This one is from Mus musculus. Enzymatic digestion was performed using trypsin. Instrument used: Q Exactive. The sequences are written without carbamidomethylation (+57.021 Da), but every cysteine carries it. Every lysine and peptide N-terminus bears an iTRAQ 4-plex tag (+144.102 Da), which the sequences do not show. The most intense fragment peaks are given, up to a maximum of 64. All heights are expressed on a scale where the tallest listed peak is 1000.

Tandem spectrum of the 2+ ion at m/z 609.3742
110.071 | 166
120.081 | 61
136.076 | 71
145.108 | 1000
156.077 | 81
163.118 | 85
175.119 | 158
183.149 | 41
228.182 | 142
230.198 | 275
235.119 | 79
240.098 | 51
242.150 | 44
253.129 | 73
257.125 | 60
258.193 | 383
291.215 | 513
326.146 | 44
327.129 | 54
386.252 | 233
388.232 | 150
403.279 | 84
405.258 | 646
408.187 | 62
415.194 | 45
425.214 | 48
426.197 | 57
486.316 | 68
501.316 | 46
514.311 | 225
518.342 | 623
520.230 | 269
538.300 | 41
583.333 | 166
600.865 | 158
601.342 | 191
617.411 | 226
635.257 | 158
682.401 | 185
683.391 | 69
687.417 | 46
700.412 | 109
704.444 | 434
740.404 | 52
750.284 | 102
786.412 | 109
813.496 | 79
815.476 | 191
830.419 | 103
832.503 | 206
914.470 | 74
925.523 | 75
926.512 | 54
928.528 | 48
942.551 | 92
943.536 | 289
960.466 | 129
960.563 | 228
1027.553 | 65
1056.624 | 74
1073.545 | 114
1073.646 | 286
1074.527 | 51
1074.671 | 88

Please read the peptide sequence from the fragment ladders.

At charge 2+, a precursor m/z of 609.3742 gives a neutral mass of 1216.734 Da.

y ladder, starting at 19.018 for water plus a proton, read from the C-terminus:
y1 291.215: +272.197 = K(+144.10)
y2 405.258: +114.043 = N
y3 518.342: +113.084 = L/I
y4 617.411: +99.069 = V
y5 704.444: +87.033 = S
y6 832.503: +128.059 = Q
y7 960.563: +128.060 = Q
The gap from the last y ion to the whole peptide (MH+) is 257.18, which corresponds to L/I with the terminal +144.10

Here is the b series, read from the N-terminus and starting from a proton (1.007):
b1 258.193: +257.186 = L/I with the terminal +144.10
b2 386.252: +128.059 = Q
b3 514.311: +128.059 = Q
b4 601.342: +87.031 = S
b5 700.412: +99.070 = V
b6 813.496: +113.084 = L/I
From the last b ion to the whole peptide (MH+ - H2O): 386.23 = perhaps K(+144.10) + N (order unknown)

Assigned peptide IQQSVLNK, theoretical mass 1216.738 Da. The steps do not tell L from I, so the letters chosen there are not shown by the ladders.

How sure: 0.99
Fragment annotation: {"145.11": "tag ion", "405.26": "y2", "518.34": "y3", "291.22": "y1", "704.44": "y5", "258.19": "b1", "943.54": "y7-NH3", "230.20": "a1", "386.25": "b2", "960.56": "y7", "617.41": "y4", "514.31": "b3", "832.50": "y6", "815.48": "y6-NH3", "601.34": "b4", "682.40": "b5-H2O", "583.33": "b4-H2O", "600.87": "p-NH3(2+)", "388.23": "y2-NH3", "700.41": "b5", "942.55": "y7-H2O", "813.50": "b6", "683.39": "b5-NH3", "486.32": "a3", "257.13": "internal QQ", "687.42": "y5-NH3", "501.32": "y3-NH3"}